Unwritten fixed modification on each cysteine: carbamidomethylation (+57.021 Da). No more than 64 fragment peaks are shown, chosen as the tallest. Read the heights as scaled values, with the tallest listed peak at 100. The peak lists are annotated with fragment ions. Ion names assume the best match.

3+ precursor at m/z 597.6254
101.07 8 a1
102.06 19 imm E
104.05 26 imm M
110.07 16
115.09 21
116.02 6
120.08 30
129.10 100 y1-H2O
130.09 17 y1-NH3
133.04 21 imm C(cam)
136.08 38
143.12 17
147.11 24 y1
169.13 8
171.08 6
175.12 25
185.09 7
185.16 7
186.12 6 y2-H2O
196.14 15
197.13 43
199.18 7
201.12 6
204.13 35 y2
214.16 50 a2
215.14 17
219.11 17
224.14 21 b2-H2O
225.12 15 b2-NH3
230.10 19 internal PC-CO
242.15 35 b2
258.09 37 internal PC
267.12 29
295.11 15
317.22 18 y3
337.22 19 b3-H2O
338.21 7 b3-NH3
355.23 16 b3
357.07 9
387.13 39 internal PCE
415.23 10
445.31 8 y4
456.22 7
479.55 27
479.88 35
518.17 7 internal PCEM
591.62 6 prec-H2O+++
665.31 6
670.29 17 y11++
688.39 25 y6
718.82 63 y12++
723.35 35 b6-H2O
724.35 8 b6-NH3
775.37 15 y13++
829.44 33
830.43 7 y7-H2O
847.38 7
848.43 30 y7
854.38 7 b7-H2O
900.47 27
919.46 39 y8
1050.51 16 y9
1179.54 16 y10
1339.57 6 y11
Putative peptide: QLLPCEMACNEKLGK
Certainty: confident
Mods: only the fixed ones
Theoretical neutral mass: 1789.8525 Da
Explained intensity: 63%
From protein: N-acetylneuraminate-9-phosphate synthase (NANS, Q9NR45)
Position in protein: 279-293
Protein's organism: Homo sapiens

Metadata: Species of origin: Homo sapiens. Conditions of this sample: material: peripheral blood mononuclear cells; treatment: inflammatory stimulation plus dexamethasone; extract: cytoplasmic proteins. Digestion enzyme: trypsin. Fragmented by HCD.